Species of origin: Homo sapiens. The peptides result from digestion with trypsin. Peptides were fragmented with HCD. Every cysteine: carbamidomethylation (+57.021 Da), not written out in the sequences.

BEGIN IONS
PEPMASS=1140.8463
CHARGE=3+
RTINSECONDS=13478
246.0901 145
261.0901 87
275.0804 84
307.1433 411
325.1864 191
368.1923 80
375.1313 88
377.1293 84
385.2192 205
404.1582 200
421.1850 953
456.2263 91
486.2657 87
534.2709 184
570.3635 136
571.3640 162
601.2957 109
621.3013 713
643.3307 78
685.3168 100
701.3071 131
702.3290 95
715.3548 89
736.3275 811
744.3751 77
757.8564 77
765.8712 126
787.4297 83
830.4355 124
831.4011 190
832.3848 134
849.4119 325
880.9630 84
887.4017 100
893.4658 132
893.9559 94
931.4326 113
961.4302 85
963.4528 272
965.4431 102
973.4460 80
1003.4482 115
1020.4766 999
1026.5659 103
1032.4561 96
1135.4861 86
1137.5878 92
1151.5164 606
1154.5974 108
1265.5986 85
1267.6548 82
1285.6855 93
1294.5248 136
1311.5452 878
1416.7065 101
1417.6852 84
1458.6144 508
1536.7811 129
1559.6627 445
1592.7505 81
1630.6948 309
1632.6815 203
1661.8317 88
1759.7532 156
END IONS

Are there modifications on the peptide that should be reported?
Yes. Modification entry: carbamylation on the N-terminus.

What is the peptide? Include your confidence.
[Carbamyl]-VNKTDTKPVQMMNMEATFCMGNIDSINCK
Reliability: 99%
Other possibilities: -

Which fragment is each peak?
- y9, 1020.4766
- y3, 421.1850
- y11, 1311.5452
- y6, 736.3275
- y5, 621.3013
- y10, 1151.5164
- y12, 1458.6144
- y13, 1559.6627
- y2, 307.1433
- y7, 849.4119
- y14, 1630.6948
- y8, 963.4528
- b3, 385.2192
- y3-NH3, 404.1582
- int(PVQ), 325.1864
- y4, 534.2709
- y15, 1759.7532
- int(MN), 246.0901
- y11-NH3, 1294.5248
- y7-NH3, 832.3848
- int(PVQMMN), 701.3071
- b13 2+, 765.8712
- b7, 830.4355
- y9-NH3, 1003.4482
- b16 2+, 931.4326
- b5, 601.2957
- b12, 1416.7065
- b15-NH3 2+, 887.4017
- b6-NH3, 685.3168
- b10-NH3, 1137.5878
- int(PVQM), 456.2263
- int(NME), 375.1313
- b4, 486.2657
- int(ME), 261.0901
- int(NC), 275.0804
- int(MMN), 377.1293
- b11-H2O, 1267.6548
- b17-NH3 2+, 973.4460
- b3-NH3, 368.1923
- b11 2+, 643.3307

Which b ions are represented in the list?
b3, b4, b5, b7, b11, b12, b13 and b16.